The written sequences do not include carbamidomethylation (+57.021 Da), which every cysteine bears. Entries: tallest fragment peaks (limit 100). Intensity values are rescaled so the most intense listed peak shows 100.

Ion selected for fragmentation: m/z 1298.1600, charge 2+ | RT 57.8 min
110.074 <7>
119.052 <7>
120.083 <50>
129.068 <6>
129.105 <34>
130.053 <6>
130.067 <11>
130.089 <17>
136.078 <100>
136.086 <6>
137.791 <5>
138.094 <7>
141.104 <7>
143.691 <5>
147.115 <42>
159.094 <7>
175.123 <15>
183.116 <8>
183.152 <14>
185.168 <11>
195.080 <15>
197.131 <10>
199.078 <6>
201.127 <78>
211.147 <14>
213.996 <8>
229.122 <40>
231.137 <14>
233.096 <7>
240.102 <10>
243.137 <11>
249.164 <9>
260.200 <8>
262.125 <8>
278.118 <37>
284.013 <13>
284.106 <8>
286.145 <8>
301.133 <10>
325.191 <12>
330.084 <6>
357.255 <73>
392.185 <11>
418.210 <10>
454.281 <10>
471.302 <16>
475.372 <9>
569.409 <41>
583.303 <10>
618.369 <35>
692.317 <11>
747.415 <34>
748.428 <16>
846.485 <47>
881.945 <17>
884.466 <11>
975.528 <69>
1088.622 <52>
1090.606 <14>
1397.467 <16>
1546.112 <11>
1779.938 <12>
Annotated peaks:
F immonium 120.083
y1-H2O 129.105
y1-NH3 130.089
Y immonium 136.078
y1 147.115
W immonium 159.094
int PL-CO 183.152
int VP 197.131
int EV-CO 201.127
int PL 211.147
int EV 229.122
int LE 243.137
y2 260.200
int FN 262.125
int YN 278.118
int NW 301.133
int NPL 325.191
y3 357.255
int DLY 392.185
y4 471.302
y5 618.369
y6 747.415
y7 846.485
y14-NH3^2 881.945
y8 975.528
y9 1088.622
Leading candidate: YVVPEVKDLYNWLEVEFNPLK as its M+1 isotope (85%); or YVVPEVKDLYN(deam)WLEVEFNPLK (5%)
The extra dalton could be deamidation or an isotope peak.
Formula: C125H184N26O34; Calculated mass: 2593.3468 Da; Intensity explained: 69%; Bonds covered: 9 of 20; From protein: Eukaryotic translation initiation factor 3 subunit A (EIF3A, Q14152); Protein positions: 382-402; Species: Homo sapiens

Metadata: The analysed material came from Homo sapiens. These are HCD spectra.